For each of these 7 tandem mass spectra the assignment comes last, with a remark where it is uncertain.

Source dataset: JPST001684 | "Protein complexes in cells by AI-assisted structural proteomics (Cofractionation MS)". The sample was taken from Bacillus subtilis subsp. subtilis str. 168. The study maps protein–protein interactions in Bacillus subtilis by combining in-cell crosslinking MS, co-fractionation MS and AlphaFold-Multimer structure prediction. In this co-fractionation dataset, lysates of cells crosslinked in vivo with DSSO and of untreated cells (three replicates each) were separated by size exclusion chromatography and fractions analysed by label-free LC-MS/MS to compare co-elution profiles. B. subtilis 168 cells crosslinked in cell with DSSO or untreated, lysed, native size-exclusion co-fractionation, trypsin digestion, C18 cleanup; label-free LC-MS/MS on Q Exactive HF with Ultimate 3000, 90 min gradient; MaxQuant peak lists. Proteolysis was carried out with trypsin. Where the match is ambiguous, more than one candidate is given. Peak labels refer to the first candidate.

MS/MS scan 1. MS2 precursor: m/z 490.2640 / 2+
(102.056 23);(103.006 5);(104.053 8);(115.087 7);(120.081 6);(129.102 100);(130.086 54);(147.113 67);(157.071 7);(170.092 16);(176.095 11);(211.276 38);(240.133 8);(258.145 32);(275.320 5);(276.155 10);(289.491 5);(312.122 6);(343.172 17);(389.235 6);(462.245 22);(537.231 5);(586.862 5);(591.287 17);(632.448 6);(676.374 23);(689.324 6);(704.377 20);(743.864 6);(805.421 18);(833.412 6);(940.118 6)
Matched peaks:
mz,ion
102.056,imm(E)
129.102,y1-H2O+
130.086,y1-NH3+
147.113,y1+
258.145,y2-H2O+
276.155,y2+
389.235,y3+
591.287,b4+
676.374,a5+
704.377,b5+
805.421,a6+
833.412,b6+
Proposed peptide: E(+14.02)YRQIEK
Confidence: 40%
Alternative assignments: EYR(+14.02)QIEK (35%); AREFSLEK (5%); something else (20%)

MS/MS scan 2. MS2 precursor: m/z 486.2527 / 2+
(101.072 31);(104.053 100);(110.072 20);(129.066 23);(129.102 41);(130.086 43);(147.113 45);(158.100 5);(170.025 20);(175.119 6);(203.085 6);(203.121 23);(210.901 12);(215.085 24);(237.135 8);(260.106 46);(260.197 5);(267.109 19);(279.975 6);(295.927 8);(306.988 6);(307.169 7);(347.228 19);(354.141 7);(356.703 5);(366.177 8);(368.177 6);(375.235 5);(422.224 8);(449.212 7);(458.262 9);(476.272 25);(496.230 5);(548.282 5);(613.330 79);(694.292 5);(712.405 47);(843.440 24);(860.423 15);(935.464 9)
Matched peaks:
mz,ion
101.072,a2+
104.053,imm(M)
110.072,imm(H)
129.066,b2+
129.102,y1-H2O+
130.086,y1-NH3+
147.113,y1+
203.085,internal AM
237.135,internal VH
260.106,b3+
260.197,y2+
267.109,internal HE
307.169,y5++
347.228,y3+
354.141,internal HES
356.703,y6++
366.177,internal VHE
368.177,internal MVH
422.224,y7++
458.262,y4-H2O+
476.272,y4+
496.230,b5+
613.330,y5+
694.292,b7-H2O+
712.405,y6+
843.440,y7+
Proposed peptide: GAMVHESLK
Confidence: 99%
Alternative assignments: none found
Precursor error: +0.3 ppm
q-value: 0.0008
Protein match: Pyruvate dehydrogenase E1 component subunit beta (pdhB, P21882)
Taxon: Bacillus subtilis
Cleavage: one end was not made by the enzyme

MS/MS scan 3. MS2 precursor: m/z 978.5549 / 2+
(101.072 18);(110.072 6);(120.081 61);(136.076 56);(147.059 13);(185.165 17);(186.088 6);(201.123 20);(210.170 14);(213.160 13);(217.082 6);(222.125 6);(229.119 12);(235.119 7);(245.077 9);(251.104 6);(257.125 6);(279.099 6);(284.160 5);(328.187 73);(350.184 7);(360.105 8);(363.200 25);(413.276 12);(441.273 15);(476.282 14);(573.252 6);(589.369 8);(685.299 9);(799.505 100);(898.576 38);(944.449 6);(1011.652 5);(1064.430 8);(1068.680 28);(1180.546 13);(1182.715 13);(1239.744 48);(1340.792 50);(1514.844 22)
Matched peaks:
mz,ion
185.165,a2+
201.123,internal LS
213.160,b2+
229.119,internal DL
328.187,b3+
363.200,y3+
413.276,a4+
441.273,b4+
476.282,y4+
589.369,y5+
799.505,y7+
898.576,y8+
944.449,b9+
1011.652,y9+
1068.680,y10+
1182.715,y11+
1239.744,y12+
1340.792,y13+
1514.844,y14+
Proposed peptide: IVDLC[+71.0371]TGNGIVPLLLSTR isolated at M+1
Confidence: 90%
Alternative assignments: none found
Protein match: Probable RNA methyltransferase YabB (yabB, P37543)
Taxon: Bacillus subtilis

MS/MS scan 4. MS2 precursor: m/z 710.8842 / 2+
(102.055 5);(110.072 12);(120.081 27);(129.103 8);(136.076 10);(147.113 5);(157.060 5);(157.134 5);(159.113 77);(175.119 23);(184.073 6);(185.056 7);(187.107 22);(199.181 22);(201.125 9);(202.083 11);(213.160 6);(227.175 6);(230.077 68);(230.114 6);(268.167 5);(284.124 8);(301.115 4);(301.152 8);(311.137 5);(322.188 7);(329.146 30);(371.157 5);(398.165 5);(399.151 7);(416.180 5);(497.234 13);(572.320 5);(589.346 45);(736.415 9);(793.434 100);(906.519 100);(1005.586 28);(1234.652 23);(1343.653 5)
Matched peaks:
mz,ion
120.081,imm(F)
159.113,a2+
175.119,y1+
187.107,b2+
202.083,internal NN(+0.98)-CO
213.160,internal VL
230.077,internal NN(+0.98)
268.167,internal PGI
284.124,b3-NH3+
301.152,b3+
322.188,y2+
329.146,internal VNN(+0.98)
398.165,b4-H2O+
399.151,b4-NH3+
416.180,b4+
497.234,b5-H2O+
572.320,y5-NH3+
589.346,y5+
736.415,y6+
793.434,y7+
906.519,y8+
1005.586,y9+
1234.652,y11+
Proposed peptide: SVNN(+0.98)VLGFPGIFR
Confidence: 90%
Alternative assignments: SVN(+0.98)NVLGFPGIFR (5%)
Precursor error: +2.0 ppm
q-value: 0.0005
Protein match: NAD-dependent malic enzyme 1 (mleA, P54572)
Taxon: Bacillus subtilis

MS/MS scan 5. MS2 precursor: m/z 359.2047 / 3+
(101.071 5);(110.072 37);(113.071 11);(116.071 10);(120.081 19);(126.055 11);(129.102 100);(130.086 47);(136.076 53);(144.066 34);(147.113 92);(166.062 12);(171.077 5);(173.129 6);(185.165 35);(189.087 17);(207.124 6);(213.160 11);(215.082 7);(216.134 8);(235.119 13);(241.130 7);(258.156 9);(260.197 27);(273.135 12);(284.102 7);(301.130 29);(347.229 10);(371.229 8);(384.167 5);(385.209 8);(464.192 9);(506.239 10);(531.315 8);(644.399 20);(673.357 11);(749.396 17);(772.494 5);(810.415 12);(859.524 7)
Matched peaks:
mz,ion
101.071,imm(Q)
129.102,y1-H2O+
130.086,y1-NH3+
147.113,y1+
189.087,a2+
260.197,y2+
371.229,y3-NH3+
385.209,internal LE(+14.02)Q
531.315,y4+
644.399,y5+
772.494,y6+
859.524,y7+
Proposed peptide: DTSKLE(+14.02)QIK
Confidence: 90%
Alternative assignments: none found
Precursor error: +0.2 ppm
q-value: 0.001
Protein match: Asparagine--tRNA ligase (asnS, P39772)
Taxon: Bacillus subtilis

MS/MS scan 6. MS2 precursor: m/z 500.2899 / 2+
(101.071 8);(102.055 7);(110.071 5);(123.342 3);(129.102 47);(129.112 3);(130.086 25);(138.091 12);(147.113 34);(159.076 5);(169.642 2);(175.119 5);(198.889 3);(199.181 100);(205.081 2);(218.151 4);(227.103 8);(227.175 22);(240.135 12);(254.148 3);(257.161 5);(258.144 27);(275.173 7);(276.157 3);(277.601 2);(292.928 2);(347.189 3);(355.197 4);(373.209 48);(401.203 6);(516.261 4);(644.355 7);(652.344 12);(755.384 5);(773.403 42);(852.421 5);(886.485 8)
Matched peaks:
mz,ion
102.055,imm(E)
129.102,y1-H2O+
130.086,y1-NH3+
147.113,y1+
199.181,a2+
227.103,internal PE
227.175,b2+
258.144,y2-H2O+
276.157,y2+
355.197,y3-H2O+
373.209,y3+
401.203,internal EKE(+14.02)
516.261,y4+
644.355,y5+
755.384,y6-H2O+
773.403,y6+
886.485,y7+
Proposed peptide: LIEKE(+14.02)PEK
Confidence: 90%
Alternative assignments: none found
Precursor error: +0.4 ppm
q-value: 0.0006
Protein match: NAD-dependent malic enzyme 1 (mleA, P54572)
Taxon: Bacillus subtilis

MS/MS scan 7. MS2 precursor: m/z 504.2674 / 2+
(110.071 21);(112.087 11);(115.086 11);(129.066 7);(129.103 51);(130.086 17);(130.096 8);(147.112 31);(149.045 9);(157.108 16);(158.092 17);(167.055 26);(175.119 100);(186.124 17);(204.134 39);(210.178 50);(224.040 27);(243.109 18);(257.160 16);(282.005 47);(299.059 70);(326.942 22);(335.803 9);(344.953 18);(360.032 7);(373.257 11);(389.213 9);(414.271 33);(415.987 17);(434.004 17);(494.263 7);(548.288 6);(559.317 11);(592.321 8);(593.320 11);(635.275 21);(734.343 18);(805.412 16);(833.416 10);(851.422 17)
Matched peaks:
mz,ion
112.087,imm(R-NH3)
157.108,y1-H2O+
158.092,y1-NH3+
175.119,y1+
257.160,y2-NH3+
373.257,y3+
559.317,y5+
635.275,b5+
734.343,b6+
805.412,a7+
833.416,b7+
851.422,y7+
Proposed peptide: RYEGEVVR
Confidence: 99%
Alternative assignments: none found
Precursor error: +0.6 ppm
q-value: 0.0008
Protein match: Large ribosomal subunit protein uL6 (rplF, P46898)
Taxon: Bacillus subtilis
Cleavage: one end was not made by the enzyme